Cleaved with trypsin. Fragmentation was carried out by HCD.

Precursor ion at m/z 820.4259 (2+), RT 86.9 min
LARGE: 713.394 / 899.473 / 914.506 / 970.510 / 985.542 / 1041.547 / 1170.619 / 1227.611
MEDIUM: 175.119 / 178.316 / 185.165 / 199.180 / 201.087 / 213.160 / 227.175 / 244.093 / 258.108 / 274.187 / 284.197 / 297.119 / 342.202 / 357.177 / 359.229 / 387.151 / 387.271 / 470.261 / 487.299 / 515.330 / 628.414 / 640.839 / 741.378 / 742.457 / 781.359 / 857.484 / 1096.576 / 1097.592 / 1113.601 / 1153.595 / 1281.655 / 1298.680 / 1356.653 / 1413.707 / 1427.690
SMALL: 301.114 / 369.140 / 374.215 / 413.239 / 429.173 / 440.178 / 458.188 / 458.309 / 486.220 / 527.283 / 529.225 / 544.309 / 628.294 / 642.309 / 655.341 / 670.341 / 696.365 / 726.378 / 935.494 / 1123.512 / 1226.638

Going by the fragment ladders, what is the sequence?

Neutral mass 1638.837 Da (precursor m/z 820.4259, 2+).

Beginning at water plus a proton (19.018), read the y ions from the C-terminus:
y1 175.119: +156.101 = R
y3 374.215: +199.096 = perhaps A + Q (order unknown)
y4 487.299: +113.084 = L/I
y6 713.394: +226.095 = perhaps E + P (order unknown)
y7 899.473: +186.079 = W
y8 970.510: +71.037 = A
y9 1041.547: +71.037 = A
y(n) 1227.611: +186.064 = perhaps W, or A + D, or E + G (order unknown)
y(n) 1356.653: +129.042 = E
y(n) 1427.690: +71.037 = A
Spacing between the final y ion and MH+: 212.15 = perhaps L/I + V (order unknown)

Stepping through the b ions from the N-terminus, beginning from a proton (1.007):
b2 213.160: +212.153 = perhaps L/I + V (order unknown)
b3 284.197: +71.037 = A
b4 413.239: +129.042 = E
b5 470.261: +57.022 = G
b7 670.341: +200.080 = perhaps A + E (order unknown)
b8 741.378: +71.037 = A

Between the cleavages of b 470.261 and y 1041.547, by the precursor mass: 129.04 = E

From these steps alone: <212.153>AEGEAAW<226.095>L<199.096>R. Read L as L or I.

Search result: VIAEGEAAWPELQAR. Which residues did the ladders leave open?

- VI: calculated 212.152, observed 212.153
- PE: calculated 226.095, observed 226.095
- QA: calculated 199.096, observed 199.096
Total: 1638.837 Da calculated, 1638.837 Da from the precursor.

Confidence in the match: 0.99
Matched peaks: 175.119 (y1); 185.165 (a2); 201.087 (int. AE); 213.160 (b2); 258.108 (int. AEG); 284.197 (b3); 374.215 (y3); 387.151 (int. AEGE); 413.239 (b4); 470.261 (b5); 487.299 (y4); 670.341 (b7); 696.365 (y6-17); 713.394 (y6); 741.378 (b8); 899.473 (y7); 970.510 (y8); 1041.547 (y9); 1227.611 (y11); 1356.653 (y12); 1427.690 (y13)